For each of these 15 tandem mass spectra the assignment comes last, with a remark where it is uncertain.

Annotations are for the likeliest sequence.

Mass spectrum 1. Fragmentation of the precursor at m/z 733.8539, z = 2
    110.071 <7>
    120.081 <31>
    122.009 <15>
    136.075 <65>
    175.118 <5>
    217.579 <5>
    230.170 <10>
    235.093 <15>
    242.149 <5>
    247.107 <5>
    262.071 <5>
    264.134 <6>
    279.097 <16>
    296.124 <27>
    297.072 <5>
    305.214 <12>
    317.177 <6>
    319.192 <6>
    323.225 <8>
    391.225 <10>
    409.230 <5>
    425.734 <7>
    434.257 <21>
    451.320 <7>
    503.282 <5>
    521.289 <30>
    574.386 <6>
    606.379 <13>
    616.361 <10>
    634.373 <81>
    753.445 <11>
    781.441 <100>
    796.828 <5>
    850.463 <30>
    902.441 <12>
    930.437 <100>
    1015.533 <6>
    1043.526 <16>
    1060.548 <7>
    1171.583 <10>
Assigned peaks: {"296.12": "y2", "434.26": "b1", "521.29": "b2", "634.37": "b3", "781.44": "b4", "930.44": "b5", "1043.53": "b6", "1171.58": "b7", "279.10": "y2-NH3", "503.28": "b2-H2O", "616.36": "b3-H2O", "606.38": "a3", "753.45": "a4", "902.44": "a5", "1015.53": "a6", "242.15": "internal IQ", "297.07": "internal FC[+45.9877]", "120.08": "imm. F", "136.08": "imm. Y", "305.21": "tag ion"}
Best hit: [+304.2071]-ESIFC[+45.9877]IQYN (prob. 90%)

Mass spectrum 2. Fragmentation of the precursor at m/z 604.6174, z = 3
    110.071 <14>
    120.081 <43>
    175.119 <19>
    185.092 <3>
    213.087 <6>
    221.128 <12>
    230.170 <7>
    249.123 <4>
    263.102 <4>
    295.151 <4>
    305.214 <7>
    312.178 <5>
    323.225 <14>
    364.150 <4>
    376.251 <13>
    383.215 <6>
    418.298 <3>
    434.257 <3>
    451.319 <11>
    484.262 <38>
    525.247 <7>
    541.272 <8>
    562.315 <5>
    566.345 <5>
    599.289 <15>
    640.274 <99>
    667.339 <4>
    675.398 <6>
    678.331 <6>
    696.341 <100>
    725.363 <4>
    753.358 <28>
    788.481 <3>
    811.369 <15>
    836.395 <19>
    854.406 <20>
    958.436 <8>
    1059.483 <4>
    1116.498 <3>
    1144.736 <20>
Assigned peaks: {"175.12": "y1", "312.18": "y2", "383.22": "y3", "484.26": "y4", "599.29": "y5", "696.34": "y6", "811.37": "y7", "958.44": "y8", "1059.48": "y9", "376.25": "b1", "525.25": "b2", "640.27": "b3", "753.36": "b4", "854.41": "b5", "1116.50": "b7", "295.15": "y2-NH3", "678.33": "y6-H2O", "836.40": "b5-H2O", "725.36": "a4", "185.09": "internal DP-CO", "213.09": "internal DP", "221.13": "internal TF-CO", "249.12": "internal TF", "263.10": "internal FD", "364.15": "internal TFD", "110.07": "imm. H", "120.08": "imm. F", "305.21": "tag ion"}
Best hit: [+304.2071]-AC[+45.9877]DITFDPDTAHR (prob. 90%)

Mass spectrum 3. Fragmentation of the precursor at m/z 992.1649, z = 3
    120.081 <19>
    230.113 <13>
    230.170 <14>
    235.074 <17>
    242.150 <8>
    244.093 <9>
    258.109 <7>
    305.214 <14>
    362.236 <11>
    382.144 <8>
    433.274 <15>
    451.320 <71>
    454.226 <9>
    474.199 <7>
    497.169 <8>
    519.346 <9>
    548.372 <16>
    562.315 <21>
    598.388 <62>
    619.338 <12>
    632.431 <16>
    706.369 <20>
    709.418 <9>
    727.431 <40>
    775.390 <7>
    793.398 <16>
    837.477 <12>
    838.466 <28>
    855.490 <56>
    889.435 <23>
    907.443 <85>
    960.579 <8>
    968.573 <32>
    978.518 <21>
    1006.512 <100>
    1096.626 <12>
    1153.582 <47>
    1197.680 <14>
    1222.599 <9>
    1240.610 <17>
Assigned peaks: {"451.32": "y1", "598.39": "y2", "727.43": "y3", "855.49": "y4", "968.57": "y5", "1096.63": "y6", "1197.68": "y7", "362.24": "b1", "433.27": "b2", "562.32": "b3", "619.34": "b4", "706.37": "b5", "793.40": "b6", "907.44": "b7", "1006.51": "b8", "1153.58": "b9", "1240.61": "b10", "709.42": "y3-H2O", "837.48": "y4-H2O", "838.47": "y4-NH3", "775.39": "b6-H2O", "889.44": "b7-H2O", "1222.60": "b10-H2O", "978.52": "a8", "230.11": "internal QT", "235.07": "internal SM[Oxidation]", "242.15": "internal QI", "244.09": "internal DQ", "258.11": "internal QE", "382.14": "internal FSM[Oxidation]", "497.17": "internal SM[Oxidation]FD", "120.08": "imm. F", "305.21": "tag ion"}
Best hit: [TMTpro]-GAEGSSNVFSM[Oxidation]FDQTQIQEFK[TMTpro] (prob. 99%)
Monoisotopic mass: 2973.4675 Da; Explained intensity: 91%; Order not shown by the fragments: M11-Q14

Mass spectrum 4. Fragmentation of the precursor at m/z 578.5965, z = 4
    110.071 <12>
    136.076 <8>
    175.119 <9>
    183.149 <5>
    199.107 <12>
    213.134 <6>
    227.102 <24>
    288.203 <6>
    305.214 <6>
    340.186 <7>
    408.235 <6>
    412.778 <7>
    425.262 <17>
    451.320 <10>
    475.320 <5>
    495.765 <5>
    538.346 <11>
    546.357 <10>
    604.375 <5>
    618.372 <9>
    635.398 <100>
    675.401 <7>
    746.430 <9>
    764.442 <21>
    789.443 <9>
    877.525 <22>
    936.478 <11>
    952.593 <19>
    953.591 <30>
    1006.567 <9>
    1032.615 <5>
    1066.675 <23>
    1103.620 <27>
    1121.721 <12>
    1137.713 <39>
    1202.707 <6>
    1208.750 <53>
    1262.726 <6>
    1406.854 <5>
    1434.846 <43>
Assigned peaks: no ion series assigned
Best hit: no confident match

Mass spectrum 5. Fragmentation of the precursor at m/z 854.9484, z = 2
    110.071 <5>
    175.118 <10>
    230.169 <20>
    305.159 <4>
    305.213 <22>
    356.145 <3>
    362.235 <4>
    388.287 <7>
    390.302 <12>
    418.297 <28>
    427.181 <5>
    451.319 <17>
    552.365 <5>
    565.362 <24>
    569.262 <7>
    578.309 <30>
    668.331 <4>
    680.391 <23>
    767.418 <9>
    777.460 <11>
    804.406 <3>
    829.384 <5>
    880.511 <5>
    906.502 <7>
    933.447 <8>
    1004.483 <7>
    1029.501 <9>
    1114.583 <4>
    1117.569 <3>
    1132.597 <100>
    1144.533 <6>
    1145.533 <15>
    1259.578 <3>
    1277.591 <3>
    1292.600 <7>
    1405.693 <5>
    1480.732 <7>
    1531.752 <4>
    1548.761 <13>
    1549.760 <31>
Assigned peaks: {"451.32": "y1", "829.38": "y4", "418.30": "b1", "565.36": "b2", "680.39": "b3", "767.42": "b4", "880.51": "b5", "1029.50": "b6", "1144.53": "b7", "390.30": "a1", "305.21": "tag ion"}
Best hit: [+304.2071]-LFDSIC[+45.9877]N[+0.9840]NK[+304.2071] (prob. 50%); [+304.2071]-LFDSIC[+45.9877]NN[+0.9840]K[+304.2071] (prob. 40%)
These differ only in where the modification sits.

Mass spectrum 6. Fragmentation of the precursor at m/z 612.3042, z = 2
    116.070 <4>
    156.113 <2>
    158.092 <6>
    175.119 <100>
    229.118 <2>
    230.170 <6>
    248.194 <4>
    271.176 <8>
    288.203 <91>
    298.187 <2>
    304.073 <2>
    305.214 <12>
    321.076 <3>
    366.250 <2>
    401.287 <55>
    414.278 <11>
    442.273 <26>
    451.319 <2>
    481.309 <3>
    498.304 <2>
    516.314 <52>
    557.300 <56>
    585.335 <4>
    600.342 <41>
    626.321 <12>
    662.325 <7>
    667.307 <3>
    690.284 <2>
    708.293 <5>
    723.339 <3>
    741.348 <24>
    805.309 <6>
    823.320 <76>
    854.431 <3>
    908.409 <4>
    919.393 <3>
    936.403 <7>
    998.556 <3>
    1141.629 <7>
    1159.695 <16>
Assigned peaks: {"175.12": "y1", "288.20": "y2", "401.29": "y3", "516.31": "y4", "667.31": "y5", "442.27": "b1", "557.30": "b2", "708.29": "b3", "823.32": "b4", "936.40": "b5", "158.09": "y1-NH3", "271.18": "y2-NH3", "498.30": "y4-H2O", "690.28": "b3-H2O", "805.31": "b4-H2O", "414.28": "a1", "908.41": "a5", "229.12": "internal DL", "305.21": "tag ion"}
Best hit: [+304.2071]-HDC[+47.9847]DLLR (prob. 40%)

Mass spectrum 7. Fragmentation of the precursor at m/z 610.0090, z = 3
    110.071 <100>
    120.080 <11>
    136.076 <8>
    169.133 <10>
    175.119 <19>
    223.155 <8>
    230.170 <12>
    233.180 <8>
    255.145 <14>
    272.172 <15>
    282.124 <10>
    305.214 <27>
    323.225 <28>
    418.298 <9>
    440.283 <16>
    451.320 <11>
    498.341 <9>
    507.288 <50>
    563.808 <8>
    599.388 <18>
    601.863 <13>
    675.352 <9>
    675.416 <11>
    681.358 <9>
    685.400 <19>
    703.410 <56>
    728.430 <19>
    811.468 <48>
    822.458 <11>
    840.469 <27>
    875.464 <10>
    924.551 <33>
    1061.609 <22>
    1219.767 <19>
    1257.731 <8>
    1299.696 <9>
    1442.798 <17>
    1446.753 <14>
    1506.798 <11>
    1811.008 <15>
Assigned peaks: {"175.12": "y1", "272.17": "y2", "498.34": "y4", "599.39": "y5", "728.43": "y6", "875.46": "y7", "507.29": "b1", "703.41": "b3", "840.47": "b4", "255.15": "y2-NH3", "811.47": "y7-CH4SO", "924.55": "y8-CH4SO", "1061.61": "y9-CH4SO", "1257.73": "y11-CH4SO", "685.40": "b3-H2O", "822.46": "b4-H2O", "675.42": "a3", "110.07": "imm. H", "305.21": "tag ion"}
Best hit: [TMTpro]-W[Oxidation]PVHLM[Oxidation]ETLLPR (prob. 75%)

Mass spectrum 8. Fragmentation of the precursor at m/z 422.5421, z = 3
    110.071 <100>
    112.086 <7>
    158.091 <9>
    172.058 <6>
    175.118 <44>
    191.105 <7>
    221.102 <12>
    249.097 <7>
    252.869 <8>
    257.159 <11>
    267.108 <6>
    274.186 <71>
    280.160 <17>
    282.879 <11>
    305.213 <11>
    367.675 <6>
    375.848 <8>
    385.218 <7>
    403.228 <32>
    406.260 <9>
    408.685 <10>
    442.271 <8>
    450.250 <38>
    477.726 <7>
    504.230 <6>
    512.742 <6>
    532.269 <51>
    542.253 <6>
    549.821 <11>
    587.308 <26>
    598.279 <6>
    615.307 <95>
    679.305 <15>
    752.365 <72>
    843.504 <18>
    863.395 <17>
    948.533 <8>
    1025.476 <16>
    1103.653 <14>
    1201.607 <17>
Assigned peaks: no ion series assigned
Best hit: unknown

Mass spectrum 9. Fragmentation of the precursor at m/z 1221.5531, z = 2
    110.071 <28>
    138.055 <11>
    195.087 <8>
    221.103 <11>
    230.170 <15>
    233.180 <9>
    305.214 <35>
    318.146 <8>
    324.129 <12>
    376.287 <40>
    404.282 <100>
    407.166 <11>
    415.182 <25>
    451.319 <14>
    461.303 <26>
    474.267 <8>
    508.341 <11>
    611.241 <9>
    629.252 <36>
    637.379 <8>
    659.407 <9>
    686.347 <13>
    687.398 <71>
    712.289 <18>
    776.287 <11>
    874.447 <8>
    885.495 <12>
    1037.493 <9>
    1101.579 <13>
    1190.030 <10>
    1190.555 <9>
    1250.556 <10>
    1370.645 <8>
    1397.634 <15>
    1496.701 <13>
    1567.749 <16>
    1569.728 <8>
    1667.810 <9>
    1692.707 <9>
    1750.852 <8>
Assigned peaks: {"629.25": "y6", "776.29": "y7", "404.28": "b1", "461.30": "b2", "687.40": "b4", "885.50": "b6", "1101.58": "b8", "1250.56": "b9", "1397.63": "b10", "1496.70": "b11", "1567.75": "b12", "611.24": "y6-H2O", "712.29": "y7-CH4SO", "376.29": "a1", "659.41": "a4", "195.09": "internal HG", "318.15": "internal AVM[+15.9949]", "324.13": "internal HGE", "415.18": "internal PTTD", "110.07": "imm. H", "305.21": "tag ion"}
Best hit: [+304.2071]-VGPEPTTDC[+45.9877]FVAVM[+15.9949]HGETEG (prob. 90%)

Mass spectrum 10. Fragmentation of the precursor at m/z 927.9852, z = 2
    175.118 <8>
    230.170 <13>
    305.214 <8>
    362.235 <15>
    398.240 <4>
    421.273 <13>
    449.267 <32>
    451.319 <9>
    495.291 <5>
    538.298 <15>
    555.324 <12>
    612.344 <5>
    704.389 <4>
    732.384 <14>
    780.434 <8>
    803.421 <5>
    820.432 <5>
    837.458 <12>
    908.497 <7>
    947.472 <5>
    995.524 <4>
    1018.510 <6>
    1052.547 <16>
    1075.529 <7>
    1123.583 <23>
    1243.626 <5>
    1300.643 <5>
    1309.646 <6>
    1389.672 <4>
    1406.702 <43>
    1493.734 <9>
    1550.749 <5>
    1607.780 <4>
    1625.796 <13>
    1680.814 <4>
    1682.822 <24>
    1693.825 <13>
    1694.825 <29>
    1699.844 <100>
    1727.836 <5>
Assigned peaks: {"175.12": "y1", "555.32": "y5", "612.34": "y6", "780.43": "y8", "837.46": "y9", "908.50": "y10", "995.52": "y11", "1052.55": "y12", "1123.58": "y13", "1309.65": "y15", "1406.70": "y16", "1493.73": "y17", "362.24": "b1", "449.27": "b2", "732.38": "b5", "803.42": "b6", "947.47": "b8", "1018.51": "b9", "1075.53": "b10", "1243.63": "b12", "1300.64": "b13", "538.30": "y5-NH3", "820.43": "y9-NH3", "1389.67": "y16-NH3", "421.27": "a2", "704.39": "a5", "305.21": "tag ion"}
Best hit: [TMTpro]-GSPGEAGSAGPAGPP[Oxidation]GLR (prob. 65%)

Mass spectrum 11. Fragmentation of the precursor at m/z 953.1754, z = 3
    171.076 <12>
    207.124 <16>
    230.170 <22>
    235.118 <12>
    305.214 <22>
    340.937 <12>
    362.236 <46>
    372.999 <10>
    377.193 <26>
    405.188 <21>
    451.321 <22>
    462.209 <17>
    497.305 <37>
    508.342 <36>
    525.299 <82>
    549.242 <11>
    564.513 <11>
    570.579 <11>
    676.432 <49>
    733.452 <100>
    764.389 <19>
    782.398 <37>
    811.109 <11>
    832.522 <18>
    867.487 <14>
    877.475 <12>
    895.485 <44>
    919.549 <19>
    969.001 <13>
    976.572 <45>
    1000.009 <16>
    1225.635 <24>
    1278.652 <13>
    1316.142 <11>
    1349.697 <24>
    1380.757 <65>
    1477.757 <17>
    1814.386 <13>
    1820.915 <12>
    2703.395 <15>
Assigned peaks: {"451.32": "y1", "508.34": "y2", "676.43": "y4", "733.45": "y5", "832.52": "y6", "919.55": "y7", "976.57": "y8", "1380.76": "y12", "362.24": "b1", "525.30": "b2", "782.40": "b5", "895.49": "b6", "1278.65": "b11", "1349.70": "b12", "1477.76": "b14", "764.39": "b5-H2O", "877.48": "b6-H2O", "497.31": "a2", "867.49": "a6", "171.08": "internal P[Oxidation]G", "207.12": "internal PH-CO", "235.12": "internal PH", "405.19": "internal P[Oxidation]GPH", "462.21": "internal P[Oxidation]GPHG", "549.24": "internal P[Oxidation]GPHGS", "305.21": "tag ion"}
Best hit: [TMTpro]-GYP[Oxidation]GSIGPTGAAGAP[Oxidation]GPHGSVGPAGK[TMTpro] (prob. 65%)

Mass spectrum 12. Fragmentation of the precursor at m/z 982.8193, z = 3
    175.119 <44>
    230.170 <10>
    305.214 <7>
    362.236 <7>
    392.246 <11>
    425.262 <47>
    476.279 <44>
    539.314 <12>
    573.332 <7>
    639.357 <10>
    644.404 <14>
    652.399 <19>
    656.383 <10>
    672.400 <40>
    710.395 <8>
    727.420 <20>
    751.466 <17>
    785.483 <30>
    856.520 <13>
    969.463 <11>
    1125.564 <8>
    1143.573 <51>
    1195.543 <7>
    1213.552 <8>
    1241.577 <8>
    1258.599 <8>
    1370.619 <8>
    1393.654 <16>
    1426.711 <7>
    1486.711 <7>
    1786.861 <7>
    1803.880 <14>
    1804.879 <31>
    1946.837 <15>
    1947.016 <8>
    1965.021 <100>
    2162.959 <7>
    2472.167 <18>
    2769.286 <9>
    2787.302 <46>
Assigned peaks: {"175.12": "y1", "656.38": "y5", "727.42": "y6", "1143.57": "y10", "1258.60": "y11", "1486.71": "y13", "362.24": "b1", "476.28": "b2", "573.33": "b3", "672.40": "b4", "785.48": "b5", "856.52": "b6", "1803.88": "b13", "639.36": "y5-NH3", "710.40": "y6-NH3", "1125.56": "y10-H2O", "1241.58": "y11-NH3", "1370.62": "y12-NH3", "644.40": "a4", "305.21": "tag ion"}
Best hit: [TMTpro]-GNPVIAQW[Dioxidation]EEVEDASEEAPLRDR (prob. 85%)
Monoisotopic mass: 2945.4327 Da; Explained intensity: 47%; Order not shown by the fragments: Q7-E10, V11-E12, A14-E17, P19-D22

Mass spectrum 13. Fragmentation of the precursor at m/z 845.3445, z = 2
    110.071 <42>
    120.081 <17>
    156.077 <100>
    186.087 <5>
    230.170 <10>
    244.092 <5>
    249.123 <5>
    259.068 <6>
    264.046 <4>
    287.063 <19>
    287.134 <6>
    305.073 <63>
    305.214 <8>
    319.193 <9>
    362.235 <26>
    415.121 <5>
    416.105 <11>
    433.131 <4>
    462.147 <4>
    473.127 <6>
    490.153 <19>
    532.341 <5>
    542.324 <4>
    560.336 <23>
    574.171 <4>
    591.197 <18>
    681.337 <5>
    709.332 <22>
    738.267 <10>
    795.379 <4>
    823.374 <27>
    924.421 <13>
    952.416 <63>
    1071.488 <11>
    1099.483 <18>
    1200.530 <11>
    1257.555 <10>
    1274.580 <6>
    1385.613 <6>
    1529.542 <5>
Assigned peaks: {"156.08": "y1", "305.07": "y2", "433.13": "y3", "490.15": "y4", "591.20": "y5", "738.27": "y6", "362.24": "b1", "560.34": "b3", "709.33": "b4", "823.37": "b5", "952.42": "b6", "1099.48": "b7", "1200.53": "b8", "1257.56": "b9", "1385.61": "b10", "287.06": "y2-H2O", "415.12": "y3-H2O", "416.11": "y3-NH3", "473.13": "y4-NH3", "574.17": "y5-NH3", "542.32": "b3-H2O", "532.34": "a3", "681.34": "a4", "795.38": "a5", "924.42": "a6", "1071.49": "a7", "186.09": "internal GQ", "244.09": "internal NE", "249.12": "internal FT", "264.05": "internal C[+45.9877]N", "287.13": "internal TGQ", "462.15": "internal PTC[+45.9877]N", "110.07": "imm. H", "120.08": "imm. F", "305.21": "tag ion"}
Best hit: [+304.2071]-GPTC[+45.9877]NEFTGQC[+45.9877]H (prob. 90%)

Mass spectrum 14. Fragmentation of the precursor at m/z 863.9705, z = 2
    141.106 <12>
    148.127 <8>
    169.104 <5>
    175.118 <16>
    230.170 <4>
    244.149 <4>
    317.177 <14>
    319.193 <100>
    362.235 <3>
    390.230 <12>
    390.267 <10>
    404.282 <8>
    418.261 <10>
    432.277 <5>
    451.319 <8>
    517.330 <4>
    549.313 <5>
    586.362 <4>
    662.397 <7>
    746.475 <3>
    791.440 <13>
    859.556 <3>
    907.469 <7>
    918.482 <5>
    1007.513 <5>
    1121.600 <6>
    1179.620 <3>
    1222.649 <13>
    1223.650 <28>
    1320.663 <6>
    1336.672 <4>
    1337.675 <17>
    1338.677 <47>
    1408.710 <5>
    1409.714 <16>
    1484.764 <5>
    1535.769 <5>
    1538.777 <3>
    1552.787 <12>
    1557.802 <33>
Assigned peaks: {"175.12": "y1", "549.31": "y4", "662.40": "y5", "791.44": "y6", "1007.51": "y8", "404.28": "b1"}
Best hit: [TMTpro]-VDSLTDEINFLR isolated at M+1 (prob. 90%)
Monoisotopic mass: 1724.9270 Da; Explained intensity: 11%; Order not shown by the fragments: D2-L4, T5-D6, N9-L11

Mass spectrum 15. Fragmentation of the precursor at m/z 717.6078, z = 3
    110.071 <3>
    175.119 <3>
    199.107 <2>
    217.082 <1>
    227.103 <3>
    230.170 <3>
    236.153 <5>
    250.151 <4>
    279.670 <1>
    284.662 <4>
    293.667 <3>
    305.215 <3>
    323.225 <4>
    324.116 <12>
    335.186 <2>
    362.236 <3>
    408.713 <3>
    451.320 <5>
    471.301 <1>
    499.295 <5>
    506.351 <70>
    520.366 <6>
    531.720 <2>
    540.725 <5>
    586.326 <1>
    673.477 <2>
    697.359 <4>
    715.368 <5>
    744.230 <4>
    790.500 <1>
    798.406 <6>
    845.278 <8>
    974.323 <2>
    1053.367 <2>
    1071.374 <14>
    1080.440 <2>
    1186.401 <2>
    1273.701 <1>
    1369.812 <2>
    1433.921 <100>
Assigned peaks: {"175.12": "y1", "324.12": "y2", "744.23": "y6", "845.28": "y7", "974.32": "y8", "1071.37": "y9", "1186.40": "y10", "362.24": "b1", "499.30": "b2", "250.15": "b2²⁺", "586.33": "b3", "293.67": "b3²⁺", "715.37": "b4", "408.71": "b5²⁺", "1080.44": "b7", "540.73": "b7²⁺", "1053.37": "y9-H2O", "284.66": "b3-H2O²⁺", "697.36": "b4-H2O", "798.41": "b5-H2O", "531.72": "b7-H2O²⁺", "471.30": "a2", "110.07": "imm. H", "305.22": "tag ion"}
Best hit: [+304.2071]-GHSETC[+45.9877]DPETGVC[+45.9877]DC[+45.9877]R (prob. 90%)

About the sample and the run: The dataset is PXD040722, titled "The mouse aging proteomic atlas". The origin of the sample is Mus musculus. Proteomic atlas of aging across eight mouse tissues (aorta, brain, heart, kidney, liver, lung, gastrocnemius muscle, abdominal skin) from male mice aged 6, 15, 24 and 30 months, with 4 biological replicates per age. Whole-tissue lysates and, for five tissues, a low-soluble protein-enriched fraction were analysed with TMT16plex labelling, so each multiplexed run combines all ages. The sample was digested using trypsin. The data come from Orbitrap Fusion Lumos.